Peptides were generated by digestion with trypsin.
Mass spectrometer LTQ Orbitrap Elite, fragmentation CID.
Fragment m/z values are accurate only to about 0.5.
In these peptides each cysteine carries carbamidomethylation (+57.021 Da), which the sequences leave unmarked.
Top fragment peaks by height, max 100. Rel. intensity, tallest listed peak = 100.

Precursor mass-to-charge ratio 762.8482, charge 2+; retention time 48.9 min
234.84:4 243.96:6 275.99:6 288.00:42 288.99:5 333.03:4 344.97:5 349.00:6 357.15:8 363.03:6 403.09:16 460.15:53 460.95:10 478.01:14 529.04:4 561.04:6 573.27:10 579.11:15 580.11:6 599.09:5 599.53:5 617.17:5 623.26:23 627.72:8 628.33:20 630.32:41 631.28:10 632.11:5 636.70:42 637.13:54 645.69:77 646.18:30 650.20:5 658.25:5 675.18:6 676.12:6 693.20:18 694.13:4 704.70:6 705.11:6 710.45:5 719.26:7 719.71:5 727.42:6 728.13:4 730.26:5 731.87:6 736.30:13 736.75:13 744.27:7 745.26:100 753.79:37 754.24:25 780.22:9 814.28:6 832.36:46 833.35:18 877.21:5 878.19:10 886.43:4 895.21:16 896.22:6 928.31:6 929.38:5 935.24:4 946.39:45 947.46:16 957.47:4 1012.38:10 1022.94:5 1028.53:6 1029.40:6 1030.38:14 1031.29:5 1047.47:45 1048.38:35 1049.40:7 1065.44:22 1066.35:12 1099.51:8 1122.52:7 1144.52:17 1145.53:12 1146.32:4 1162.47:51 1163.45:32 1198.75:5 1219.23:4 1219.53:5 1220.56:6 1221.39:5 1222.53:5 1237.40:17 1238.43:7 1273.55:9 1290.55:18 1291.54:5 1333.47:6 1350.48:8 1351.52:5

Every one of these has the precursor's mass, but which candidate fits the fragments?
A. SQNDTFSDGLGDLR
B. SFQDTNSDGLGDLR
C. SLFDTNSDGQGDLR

B
b and y ions matched in the spectrum: 15 for A, 24 for B and 9 for C.

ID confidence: 99%
Peak identities: 288.00 = y2, 403.09 = y3, 460.15 = y4, 573.27 = y5, 630.32 = y6, 745.26 = y7, 832.36 = y8, 946.39 = y9, 1047.47 = y10, 1162.47 = y11, 1290.55 = y12, 645.69 = y12^2, 719.26 = y13^2, 363.03 = b3, 478.01 = b4, 579.11 = b5, 693.20 = b6, 780.22 = b7, 895.21 = b8, 1065.44 = b10, 1122.52 = b11, 1237.40 = b12, 1350.48 = b13, 814.28 = y8-H2O, 928.31 = y9-H2O, 1029.40 = y10-H2O, 1030.38 = y10-NH3, 1144.52 = y11-H2O, 1273.55 = y12-NH3, 675.18 = b6-H2O, 877.21 = b8-H2O, 878.19 = b8-NH3, 935.24 = b9-NH3, 1333.47 = b13-NH3, 753.79 = parent-H2O^2, 580.11 = b5+i, 631.28 = y6+i, 694.13 = b6+i, 833.35 = y8+i, 896.22 = b8+i, 947.46 = y9+i, 1031.29 = y10-NH3+i, 1048.38 = y10+i, 1066.35 = b10+i, 1145.53 = y11-H2O+i, 1163.45 = y11+i, 1238.43 = b12+i, 1291.54 = y12+i, 1351.52 = b13+i